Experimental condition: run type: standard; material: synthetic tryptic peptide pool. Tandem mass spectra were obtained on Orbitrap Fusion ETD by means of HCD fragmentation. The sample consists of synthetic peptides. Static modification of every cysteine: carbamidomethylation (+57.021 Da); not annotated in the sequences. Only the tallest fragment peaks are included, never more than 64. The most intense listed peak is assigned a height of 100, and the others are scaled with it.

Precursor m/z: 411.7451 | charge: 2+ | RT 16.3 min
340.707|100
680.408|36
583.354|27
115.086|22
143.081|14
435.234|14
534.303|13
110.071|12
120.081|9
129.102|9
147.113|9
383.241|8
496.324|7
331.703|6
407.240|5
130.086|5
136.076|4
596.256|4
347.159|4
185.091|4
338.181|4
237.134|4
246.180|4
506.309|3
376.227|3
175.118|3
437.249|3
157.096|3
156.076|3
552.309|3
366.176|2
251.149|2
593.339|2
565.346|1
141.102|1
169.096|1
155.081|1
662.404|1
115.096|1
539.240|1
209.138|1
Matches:
1. AAPSLHVK, probability 99%
Formula: C37H63N11O10
Monoisotopic mass: 821.4759 Da
Mass error: -0.4 ppm
Matched intensity: 86%
Neutral mass: 821.476 Da
Explained peaks: 340.707 -> y6++; 680.408 -> y6; 583.354 -> y5; 115.086 -> a2; 143.081 -> b2; 435.234 -> internal-PSLH; 534.303 -> internal-PSLHV; 110.071 -> imm(H); 129.102 -> y1-H2O; 147.113 -> y1; 383.241 -> y3; 496.324 -> y4; 331.703 -> y6-H2O++; 130.086 -> y1-NH3; 185.091 -> internal-PS; 338.181 -> internal-SLH; 237.134 -> internal-HV; 246.180 -> y2; 376.227 -> y7++; 437.249 -> internal-SLHV; 157.096 -> internal-PS-CO; 251.149 -> internal-LH; 565.346 -> y5-H2O; 141.102 -> internal-AP-CO; 169.096 -> internal-AP; 209.138 -> internal-HV-CO